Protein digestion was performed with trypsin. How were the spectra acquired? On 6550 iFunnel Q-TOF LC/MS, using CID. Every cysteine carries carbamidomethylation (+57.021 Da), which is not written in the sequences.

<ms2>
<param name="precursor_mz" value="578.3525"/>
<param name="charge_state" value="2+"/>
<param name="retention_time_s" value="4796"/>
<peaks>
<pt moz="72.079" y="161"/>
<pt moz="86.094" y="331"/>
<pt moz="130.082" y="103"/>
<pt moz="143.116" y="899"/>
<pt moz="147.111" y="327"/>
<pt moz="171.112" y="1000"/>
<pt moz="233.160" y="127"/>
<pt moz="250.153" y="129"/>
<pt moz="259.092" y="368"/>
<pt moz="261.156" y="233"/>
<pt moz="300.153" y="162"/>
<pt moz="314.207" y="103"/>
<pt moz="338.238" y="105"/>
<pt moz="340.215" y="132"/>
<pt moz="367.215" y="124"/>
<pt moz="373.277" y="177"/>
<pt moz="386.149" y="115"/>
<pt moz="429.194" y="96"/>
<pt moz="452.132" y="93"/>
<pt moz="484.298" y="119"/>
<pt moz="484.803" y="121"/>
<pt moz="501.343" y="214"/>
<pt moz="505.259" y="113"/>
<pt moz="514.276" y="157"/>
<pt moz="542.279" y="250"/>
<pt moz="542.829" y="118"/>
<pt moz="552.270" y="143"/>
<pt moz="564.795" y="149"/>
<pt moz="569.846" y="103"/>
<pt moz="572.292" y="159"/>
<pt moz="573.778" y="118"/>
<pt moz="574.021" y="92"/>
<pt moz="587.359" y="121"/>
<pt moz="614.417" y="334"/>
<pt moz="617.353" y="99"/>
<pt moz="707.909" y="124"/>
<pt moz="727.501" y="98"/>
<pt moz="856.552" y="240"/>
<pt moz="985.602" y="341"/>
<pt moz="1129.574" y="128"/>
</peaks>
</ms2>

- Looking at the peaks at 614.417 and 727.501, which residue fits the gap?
  Gap of 113.084 observed, consistent with residue mass 113.084 for leucine or isoleucine (L/I).

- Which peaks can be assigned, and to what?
    147.11 y1 +K
  501.34 y5
  614.42 y6 +L
  727.50 y7 +L
  856.55 y8 +E
  542.83 y10++ +VE
  171.11 b2 +AV
  300.15 b3 +E
  429.19 b4 +E
  542.28 b5 +L
  484.30 y9-H2O++
  143.12 a2
  259.09 EE internal
  72.08 imm(V)
  86.09 imm(L/I)
  484.80 y9-H2O++ M+1

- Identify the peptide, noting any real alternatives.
  AVEELLALIGK (confident)

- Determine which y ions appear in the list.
  y1, y5, y6, y7, y8 and y10.